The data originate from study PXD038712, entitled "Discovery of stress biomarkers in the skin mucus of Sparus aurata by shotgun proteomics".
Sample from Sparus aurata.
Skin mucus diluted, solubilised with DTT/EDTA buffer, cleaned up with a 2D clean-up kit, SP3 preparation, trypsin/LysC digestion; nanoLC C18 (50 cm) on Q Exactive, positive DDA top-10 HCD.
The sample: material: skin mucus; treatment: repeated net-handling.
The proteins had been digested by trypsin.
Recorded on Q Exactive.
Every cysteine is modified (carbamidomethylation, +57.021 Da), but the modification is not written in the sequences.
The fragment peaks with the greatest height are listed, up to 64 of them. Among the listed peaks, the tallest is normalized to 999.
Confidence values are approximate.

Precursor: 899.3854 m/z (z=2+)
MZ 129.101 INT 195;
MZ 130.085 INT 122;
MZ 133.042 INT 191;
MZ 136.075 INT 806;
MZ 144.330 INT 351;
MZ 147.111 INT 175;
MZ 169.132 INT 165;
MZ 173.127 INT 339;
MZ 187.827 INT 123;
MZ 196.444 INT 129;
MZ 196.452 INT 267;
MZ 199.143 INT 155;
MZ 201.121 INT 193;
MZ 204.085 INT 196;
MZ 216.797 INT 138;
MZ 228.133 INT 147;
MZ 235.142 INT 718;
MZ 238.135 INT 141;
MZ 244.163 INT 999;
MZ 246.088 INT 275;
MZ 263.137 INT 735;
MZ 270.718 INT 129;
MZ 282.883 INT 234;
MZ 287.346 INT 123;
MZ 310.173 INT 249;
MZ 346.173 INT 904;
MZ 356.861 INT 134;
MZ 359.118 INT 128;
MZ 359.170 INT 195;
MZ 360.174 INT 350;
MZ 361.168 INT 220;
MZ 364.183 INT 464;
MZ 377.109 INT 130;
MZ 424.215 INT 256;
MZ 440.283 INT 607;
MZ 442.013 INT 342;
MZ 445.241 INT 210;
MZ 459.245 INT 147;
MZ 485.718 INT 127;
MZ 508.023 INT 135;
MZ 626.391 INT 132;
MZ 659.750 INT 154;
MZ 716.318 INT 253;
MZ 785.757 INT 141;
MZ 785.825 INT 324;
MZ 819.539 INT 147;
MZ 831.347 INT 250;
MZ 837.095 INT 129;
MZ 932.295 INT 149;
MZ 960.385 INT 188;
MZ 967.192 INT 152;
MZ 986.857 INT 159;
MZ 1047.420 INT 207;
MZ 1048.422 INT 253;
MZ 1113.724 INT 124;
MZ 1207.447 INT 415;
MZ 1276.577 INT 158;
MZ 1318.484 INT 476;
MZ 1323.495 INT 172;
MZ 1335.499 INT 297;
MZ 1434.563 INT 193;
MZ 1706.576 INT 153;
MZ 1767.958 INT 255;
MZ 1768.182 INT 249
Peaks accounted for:
147.111	y1
310.173	y2
424.215	y3
716.318	y5
831.347	y6
960.385	y7
1047.420	y8
1207.447	y9
1335.499	y10
1434.563	y11
263.137	b2
364.183	b3
129.101	y1-H2O
130.085	y1-NH3
1318.484	y10-NH3
346.173	b3-H2O
445.241	b4-H2O
235.142	a2
173.127	int(TV-CO)
201.121	int(TV)
228.133	int(VQ)
377.109	int(CSE)
133.042	imm(C(cam))
136.075	imm(Y)
1048.422	y8 M+1
Best candidate: VYTVQCSEDYENYK (secure)
Mods: only the fixed ones; Chemical formula: C78H112N18O29S; Precursor error: -0.0 ppm; Matched intensity: 50%; Bonds covered: 11 of 13; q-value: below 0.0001; From protein: 2-oxoglutarate and iron dependent oxygenase domain containing 3 (OGFOD3, A0A671XFG4); Observed mass: 1796.756 Da; Order not fixed by the main ion series: V1-Y2, Y10-E11